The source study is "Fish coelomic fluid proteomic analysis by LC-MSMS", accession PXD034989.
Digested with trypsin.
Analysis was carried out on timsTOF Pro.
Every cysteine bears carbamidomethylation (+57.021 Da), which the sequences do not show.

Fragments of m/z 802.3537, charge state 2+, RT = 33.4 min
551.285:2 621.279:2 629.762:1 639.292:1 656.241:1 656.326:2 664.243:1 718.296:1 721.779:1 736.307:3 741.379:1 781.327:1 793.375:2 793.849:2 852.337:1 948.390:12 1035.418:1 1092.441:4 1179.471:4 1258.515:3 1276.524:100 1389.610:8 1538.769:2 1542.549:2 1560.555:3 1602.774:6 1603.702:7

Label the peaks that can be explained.
551.285 -> b6-H2O, 621.279 -> y5, 629.762 -> y12-H2O++, 656.326 -> b7, 718.296 -> y6-H2O, 736.307 -> y6, 793.849 -> p-NH3++, 948.390 -> y8, 1035.418 -> y9, 1092.441 -> y10, 1179.471 -> y11, 1258.515 -> y12-H2O, 1276.524 -> y12, 1389.610 -> y13, 1603.702 -> p

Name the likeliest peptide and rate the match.
* VDIPSGSPDDETTDR (99%)

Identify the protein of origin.
Macrophage-capping protein (LOC113050662, A0A6P6KCQ1, Carassius auratus), residues 222 to 236.